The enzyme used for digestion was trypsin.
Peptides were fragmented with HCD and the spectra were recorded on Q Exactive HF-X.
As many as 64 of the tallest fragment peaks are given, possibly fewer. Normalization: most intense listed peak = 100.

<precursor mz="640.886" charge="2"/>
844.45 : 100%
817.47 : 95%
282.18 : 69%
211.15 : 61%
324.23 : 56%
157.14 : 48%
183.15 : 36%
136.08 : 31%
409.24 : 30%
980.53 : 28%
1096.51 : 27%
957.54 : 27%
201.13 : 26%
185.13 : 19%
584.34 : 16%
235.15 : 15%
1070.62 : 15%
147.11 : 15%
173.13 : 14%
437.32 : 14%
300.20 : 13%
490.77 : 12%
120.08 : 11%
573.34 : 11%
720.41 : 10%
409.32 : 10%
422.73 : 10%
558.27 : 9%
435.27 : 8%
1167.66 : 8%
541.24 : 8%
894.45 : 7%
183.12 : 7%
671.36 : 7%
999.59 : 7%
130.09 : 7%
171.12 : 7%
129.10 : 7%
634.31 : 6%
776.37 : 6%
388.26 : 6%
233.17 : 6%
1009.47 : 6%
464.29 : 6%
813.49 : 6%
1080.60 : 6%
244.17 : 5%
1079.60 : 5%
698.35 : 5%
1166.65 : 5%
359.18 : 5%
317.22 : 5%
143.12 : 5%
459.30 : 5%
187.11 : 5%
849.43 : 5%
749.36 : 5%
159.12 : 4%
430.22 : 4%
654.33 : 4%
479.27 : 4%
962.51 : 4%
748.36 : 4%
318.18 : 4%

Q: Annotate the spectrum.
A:
129.10  y1-H2O
130.09  y1-NH3
147.11  y1
183.15  a2
211.15  b2
324.23  b3
409.32  a4
422.73  y7++
437.32  b4
479.27  y8++
584.34  y10++
634.31  y5
698.35  int. PLTEQE
844.45  y7
957.54  y8
1070.62  y9

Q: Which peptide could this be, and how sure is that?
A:
* LPILPLTEQEK (firm, 99%)

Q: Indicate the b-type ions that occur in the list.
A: b2, b3 and b4.